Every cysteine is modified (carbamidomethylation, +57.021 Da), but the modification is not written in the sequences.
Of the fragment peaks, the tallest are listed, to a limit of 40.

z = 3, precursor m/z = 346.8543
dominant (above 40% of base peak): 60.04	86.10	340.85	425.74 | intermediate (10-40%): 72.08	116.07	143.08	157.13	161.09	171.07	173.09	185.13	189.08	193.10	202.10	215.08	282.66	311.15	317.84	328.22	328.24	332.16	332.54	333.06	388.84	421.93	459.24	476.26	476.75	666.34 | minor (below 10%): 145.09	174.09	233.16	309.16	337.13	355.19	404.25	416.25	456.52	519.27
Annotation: {"60.04": "a_1", "86.10": "immonium L/I", "157.13": "AL-CO internal", "161.09": "a_2", "185.13": "AL internal", "189.08": "b_2", "317.84": "y_8^3", "340.85": "p-H2O^3", "404.25": "y_3", "425.74": "y_7^2", "476.26": "y_8^2", "519.27": "y_4", "666.34": "y_5"}
Top candidate: STALFDKEK
ID confidence: fairly high, 95%
Other candidates: n/a
Formula: C46H75N11O16; Calculated monoisotopic mass: 1037.5393 Da; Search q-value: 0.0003; Protein: Chaperonin CPN60-like 2 (L484_005105, W9SI39); Location: 341-349; Residues the ladder does not order: A3-L4, K7-K9

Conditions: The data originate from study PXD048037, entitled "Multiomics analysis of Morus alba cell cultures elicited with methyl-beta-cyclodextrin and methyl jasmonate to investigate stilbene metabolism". Sample species: Morus alba. Conditions of this sample: material: suspension culture cells; extract: total protein, phenol extraction, tryptic digest. Cleavage enzyme: trypsin. MS/MS on 6550 iFunnel Q-TOF LC/MS, fragmentation by CID.